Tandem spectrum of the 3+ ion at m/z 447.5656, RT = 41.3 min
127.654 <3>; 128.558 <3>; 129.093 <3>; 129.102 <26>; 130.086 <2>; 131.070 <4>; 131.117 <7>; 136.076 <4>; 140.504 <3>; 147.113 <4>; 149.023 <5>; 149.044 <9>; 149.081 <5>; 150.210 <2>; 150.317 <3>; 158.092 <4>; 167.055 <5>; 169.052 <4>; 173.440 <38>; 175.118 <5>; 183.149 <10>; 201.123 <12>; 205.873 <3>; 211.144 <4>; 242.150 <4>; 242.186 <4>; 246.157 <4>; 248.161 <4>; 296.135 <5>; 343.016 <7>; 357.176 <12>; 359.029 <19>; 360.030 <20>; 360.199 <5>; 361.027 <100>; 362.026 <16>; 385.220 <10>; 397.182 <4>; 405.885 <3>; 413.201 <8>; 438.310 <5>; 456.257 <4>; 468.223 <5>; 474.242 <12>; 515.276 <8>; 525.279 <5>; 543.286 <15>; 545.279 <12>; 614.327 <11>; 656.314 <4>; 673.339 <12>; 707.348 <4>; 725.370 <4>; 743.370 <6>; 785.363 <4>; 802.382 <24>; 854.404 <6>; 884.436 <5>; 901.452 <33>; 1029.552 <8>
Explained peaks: 147.11: y1 +K | 248.16: y2 +T | 385.22: y3 +H | 456.26: y4 +A | 543.29: y5 +S | 614.33: y6 +A | 743.37: y7 +E | 242.15: b2 +LQ | 357.18: b3 +D | 129.10: y1-18 | 130.09: y1-17 | 525.28: y5-18 | 854.40: y8-17
Likeliest peptide: LQDLQEASAHTK, 99%
Theoretical neutral mass: 1339.6732 Da | Mass error: +1.3 ppm | Matched intensity: 19% | Bonds covered: 9 of 11 | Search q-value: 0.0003 | From protein: Cancer-associated gene 1 protein homolog (Cage1, Q5IR70) | Residues: 391-402 | Species: Mus musculus | Precursor neutral mass: 1339.675 Da

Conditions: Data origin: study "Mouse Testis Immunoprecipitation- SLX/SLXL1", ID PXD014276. The origin of the sample is Mus musculus. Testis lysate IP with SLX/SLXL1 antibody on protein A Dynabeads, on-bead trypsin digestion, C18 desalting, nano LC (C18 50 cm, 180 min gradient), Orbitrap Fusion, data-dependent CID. The sample: material: testis lysate; treatment: SLX/SLXL1 antibody immunoprecipitation. Cleavage enzyme: trypsin. Fragmentation: HCD.